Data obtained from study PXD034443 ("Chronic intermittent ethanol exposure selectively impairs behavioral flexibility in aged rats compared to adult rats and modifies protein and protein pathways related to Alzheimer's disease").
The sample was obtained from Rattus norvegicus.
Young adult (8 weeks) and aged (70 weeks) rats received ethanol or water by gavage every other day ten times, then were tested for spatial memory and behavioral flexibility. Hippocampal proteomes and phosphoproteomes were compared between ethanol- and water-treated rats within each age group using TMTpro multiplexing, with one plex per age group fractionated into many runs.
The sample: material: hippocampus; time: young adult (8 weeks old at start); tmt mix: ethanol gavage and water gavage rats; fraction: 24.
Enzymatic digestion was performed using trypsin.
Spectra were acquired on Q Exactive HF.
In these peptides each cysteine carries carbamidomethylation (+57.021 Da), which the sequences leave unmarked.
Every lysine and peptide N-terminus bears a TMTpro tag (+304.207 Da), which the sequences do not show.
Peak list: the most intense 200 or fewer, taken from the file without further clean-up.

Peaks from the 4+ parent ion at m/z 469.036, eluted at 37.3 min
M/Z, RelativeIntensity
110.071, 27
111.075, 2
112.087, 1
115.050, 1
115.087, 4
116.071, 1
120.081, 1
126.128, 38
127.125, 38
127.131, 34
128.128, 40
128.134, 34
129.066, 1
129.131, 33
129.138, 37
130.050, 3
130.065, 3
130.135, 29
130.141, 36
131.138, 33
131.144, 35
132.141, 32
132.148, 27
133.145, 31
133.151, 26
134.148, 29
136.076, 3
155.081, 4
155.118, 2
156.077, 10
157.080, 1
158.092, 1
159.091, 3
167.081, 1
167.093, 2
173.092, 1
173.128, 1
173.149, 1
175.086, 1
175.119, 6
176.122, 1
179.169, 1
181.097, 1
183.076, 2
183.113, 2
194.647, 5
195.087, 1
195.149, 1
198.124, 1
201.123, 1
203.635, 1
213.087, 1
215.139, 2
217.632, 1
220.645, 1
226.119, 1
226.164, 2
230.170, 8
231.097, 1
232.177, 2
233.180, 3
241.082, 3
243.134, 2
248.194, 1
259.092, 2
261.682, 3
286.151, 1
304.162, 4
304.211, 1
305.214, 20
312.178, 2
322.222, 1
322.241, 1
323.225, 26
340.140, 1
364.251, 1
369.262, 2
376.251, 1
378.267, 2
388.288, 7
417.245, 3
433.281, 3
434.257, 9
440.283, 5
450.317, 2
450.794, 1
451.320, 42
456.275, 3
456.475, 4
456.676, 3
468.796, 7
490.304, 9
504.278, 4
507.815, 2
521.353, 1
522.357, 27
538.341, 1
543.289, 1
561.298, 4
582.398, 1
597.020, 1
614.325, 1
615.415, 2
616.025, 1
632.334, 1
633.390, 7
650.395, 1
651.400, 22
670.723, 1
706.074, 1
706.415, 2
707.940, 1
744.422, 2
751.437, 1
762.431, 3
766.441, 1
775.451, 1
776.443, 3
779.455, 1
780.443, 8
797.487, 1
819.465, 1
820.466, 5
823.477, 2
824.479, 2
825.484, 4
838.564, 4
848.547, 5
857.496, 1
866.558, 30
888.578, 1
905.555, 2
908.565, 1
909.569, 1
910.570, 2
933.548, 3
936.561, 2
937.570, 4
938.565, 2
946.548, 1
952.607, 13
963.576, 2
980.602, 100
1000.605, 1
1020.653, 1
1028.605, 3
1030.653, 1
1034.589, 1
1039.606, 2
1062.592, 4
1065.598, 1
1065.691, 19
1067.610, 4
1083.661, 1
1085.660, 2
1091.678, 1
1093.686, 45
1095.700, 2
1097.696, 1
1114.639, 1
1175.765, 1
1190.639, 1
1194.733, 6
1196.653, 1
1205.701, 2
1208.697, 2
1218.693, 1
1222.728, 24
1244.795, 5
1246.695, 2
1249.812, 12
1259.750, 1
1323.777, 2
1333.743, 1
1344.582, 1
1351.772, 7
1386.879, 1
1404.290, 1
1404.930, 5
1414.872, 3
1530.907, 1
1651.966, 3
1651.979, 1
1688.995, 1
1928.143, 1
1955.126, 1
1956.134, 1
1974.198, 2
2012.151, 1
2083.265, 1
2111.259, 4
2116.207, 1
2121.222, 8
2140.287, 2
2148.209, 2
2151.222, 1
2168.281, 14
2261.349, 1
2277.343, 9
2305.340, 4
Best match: EKNLEEAK
Certainty: 0.99
Formula: C64[13C]21H144N14[15N]6O25; Theoretical neutral mass: 1872.1138 Da; Intensity explained: 71%; Cleavages seen: 7 of 7; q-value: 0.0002; Precursor neutral mass: 1872.115 Da; Residues the ladder does not order: none
Peak assignments:
b(3): 980.602
b(4): 1093.686
y(1): 451.320
reporter ion: 128.128
reporter ion: 126.128
reporter ion: 127.125
reporter ion: 129.138
reporter ion: 130.141
reporter ion: 131.144
reporter ion: 127.131
reporter ion: 128.134
reporter ion: 129.131
reporter ion: 131.138
reporter ion: 132.141
reporter ion: 133.145
b(2): 866.558
reporter ion: 130.135
reporter ion: 134.148
reporter ion: 132.148
y(2): 522.357
reporter ion: 133.151
b(5): 1222.728
y(3): 651.400
cleaved tag: 305.214
a(4): 1065.691
a(3): 952.607
b(1): 434.257
y(4): 780.443
b(6): 1351.772
y(3)-H2O: 633.390
a(5): 1194.733
b(2)-H2O: 848.547
a(2): 838.564
y(2)++: 261.682
y(4)-H2O: 762.431
int EE-H2O: 241.082
a(6): 1323.777
y(1)++: 226.164
b(3)-NH3: 963.576
b(5)-NH3: 1205.701
int EE: 259.092
int LE: 243.134
int LE-CO: 215.139
b(4)-H2O++: 538.341
int EE-CO: 231.097